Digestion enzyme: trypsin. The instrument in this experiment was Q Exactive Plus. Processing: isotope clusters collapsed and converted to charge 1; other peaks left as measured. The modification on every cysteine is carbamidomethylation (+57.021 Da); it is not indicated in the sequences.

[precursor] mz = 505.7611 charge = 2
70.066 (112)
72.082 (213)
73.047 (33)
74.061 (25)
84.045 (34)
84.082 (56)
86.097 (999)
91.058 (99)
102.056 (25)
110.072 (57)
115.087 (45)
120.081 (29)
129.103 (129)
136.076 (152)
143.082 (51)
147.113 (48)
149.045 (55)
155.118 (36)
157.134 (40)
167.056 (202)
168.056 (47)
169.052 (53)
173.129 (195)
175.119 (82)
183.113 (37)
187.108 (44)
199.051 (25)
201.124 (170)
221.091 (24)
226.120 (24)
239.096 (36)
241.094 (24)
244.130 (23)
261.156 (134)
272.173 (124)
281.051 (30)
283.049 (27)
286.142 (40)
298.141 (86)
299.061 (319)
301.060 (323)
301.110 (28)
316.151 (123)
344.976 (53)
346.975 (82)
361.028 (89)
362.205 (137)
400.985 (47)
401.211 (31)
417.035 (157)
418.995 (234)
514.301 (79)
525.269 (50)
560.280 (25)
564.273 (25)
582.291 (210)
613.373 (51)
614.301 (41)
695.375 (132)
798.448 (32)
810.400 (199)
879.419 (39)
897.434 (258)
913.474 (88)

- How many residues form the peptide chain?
  Peptide length = 9 residues.

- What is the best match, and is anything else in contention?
  LSDLGYTNK (secure)

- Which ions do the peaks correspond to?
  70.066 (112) ?
72.082 (213) ?
73.047 (33) ?
74.061 (25) imm. T
84.045 (34) ?
84.082 (56) imm. K-NH3
86.097 (999) imm. L/I
91.058 (99) ?
102.056 (25) ?
110.072 (57) ?
115.087 (45) ?
120.081 (29) ?
129.103 (129) y_1-H2O
136.076 (152) imm. Y
143.082 (51) ?
147.113 (48) y_1
149.045 (55) ?
155.118 (36) ?
157.134 (40) ?
167.056 (202) ?
168.056 (47) ?
169.052 (53) ?
173.129 (195) a_2
175.119 (82) ?
183.113 (37) b_2-H2O
187.108 (44) ?
199.051 (25) ?
201.124 (170) b_2
221.091 (24) internal GY
226.120 (24) ?
239.096 (36) ?
241.094 (24) ?
244.130 (23) y_2-NH3
261.156 (134) y_2
272.173 (124) ?
281.051 (30) ?
283.049 (27) ?
286.142 (40) internal DLG
298.141 (86) b_3-H2O
299.061 (319) ?
301.060 (323) ?
301.110 (28) ?
316.151 (123) b_3
344.976 (53) ?
346.975 (82) ?
361.028 (89) ?
362.205 (137) y_3
400.985 (47) ?
401.211 (31) ?
417.035 (157) ?
418.995 (234) ?
514.301 (79) ?
525.269 (50) y_4
560.280 (25) ?
564.273 (25) ?
582.291 (210) y_5
613.373 (51) ?
614.301 (41) ?
695.375 (132) y_6
798.448 (32) ?
810.400 (199) y_7
879.419 (39) y_8-H2O
897.434 (258) y_8
913.474 (88) ?

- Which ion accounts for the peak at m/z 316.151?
  The m/z 316.151 peak is b_3, meaning the first 3 residues (LSD), charge 1+.

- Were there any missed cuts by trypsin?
  It has none.